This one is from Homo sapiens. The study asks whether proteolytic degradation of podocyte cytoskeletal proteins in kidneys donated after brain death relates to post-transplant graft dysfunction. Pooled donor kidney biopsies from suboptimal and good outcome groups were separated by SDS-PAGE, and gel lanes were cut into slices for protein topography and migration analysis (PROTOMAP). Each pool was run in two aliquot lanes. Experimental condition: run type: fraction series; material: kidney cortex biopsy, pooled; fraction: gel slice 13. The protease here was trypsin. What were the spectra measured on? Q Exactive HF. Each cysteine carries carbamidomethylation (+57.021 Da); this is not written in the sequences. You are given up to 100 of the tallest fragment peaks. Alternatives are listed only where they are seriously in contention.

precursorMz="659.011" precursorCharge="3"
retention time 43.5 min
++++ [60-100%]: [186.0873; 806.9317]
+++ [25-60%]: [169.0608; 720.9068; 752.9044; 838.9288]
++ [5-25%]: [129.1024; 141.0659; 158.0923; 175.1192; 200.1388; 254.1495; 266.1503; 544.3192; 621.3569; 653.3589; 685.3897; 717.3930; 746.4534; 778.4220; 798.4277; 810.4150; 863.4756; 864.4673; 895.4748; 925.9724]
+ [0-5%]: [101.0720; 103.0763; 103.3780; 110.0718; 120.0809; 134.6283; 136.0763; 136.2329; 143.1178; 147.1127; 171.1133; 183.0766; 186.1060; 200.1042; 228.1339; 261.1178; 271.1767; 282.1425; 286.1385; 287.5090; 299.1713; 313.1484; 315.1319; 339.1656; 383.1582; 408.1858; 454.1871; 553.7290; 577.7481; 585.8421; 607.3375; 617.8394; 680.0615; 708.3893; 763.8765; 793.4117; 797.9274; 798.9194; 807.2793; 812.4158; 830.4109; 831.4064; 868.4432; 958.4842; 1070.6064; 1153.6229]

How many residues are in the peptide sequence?
The peptide is 18 residues long.

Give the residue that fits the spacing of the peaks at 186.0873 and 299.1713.
gap=113.0840; residue=leucine or isoleucine (L/I); residue mass=113.0841

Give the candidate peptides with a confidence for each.
ANIGDAQAM[+15.9949]GQRPITFLR (prob. 0.99)

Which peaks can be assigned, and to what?
mz,ion
175.1192,y1
746.4534,y6
544.3192,y9^2
617.8394,y10^2
653.3589,y11^2
717.3930,y12^2
752.9044,y13^2
810.4150,y14^2
838.9288,y15^2
895.4748,y16^2
186.0873,b2
299.1713,b3
1070.6064,y9-NH3
585.8421,y10-CH4SO^2
621.3569,y11-CH4SO^2
685.3897,y12-CH4SO^2
708.3893,y12-H2O^2
720.9068,y13-CH4SO^2
778.4220,y14-CH4SO^2
806.9317,y15-CH4SO^2
830.4109,y15-NH3^2
863.4756,y16-CH4SO^2
169.0608,b2-NH3
282.1425,b3-NH3
339.1656,b4-NH3
454.1871,b5-NH3
158.0923,a2
271.1767,a3
143.1178,int. IG-CO
171.1133,int. IG
200.1042,int. AQ
200.1388,int. NI-CO
228.1339,int. NI
286.1385,int. IGD
315.1319,int. DAQ
101.0720,imm(Q)
120.0809,imm(F)

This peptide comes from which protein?
Alanine aminotransferase 1 (GPT, P24298), residues 66 to 83.

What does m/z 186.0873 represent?
The peak at m/z 186.0873 is assigned to b2, which represents the first 2 residues (AN), charge 1+.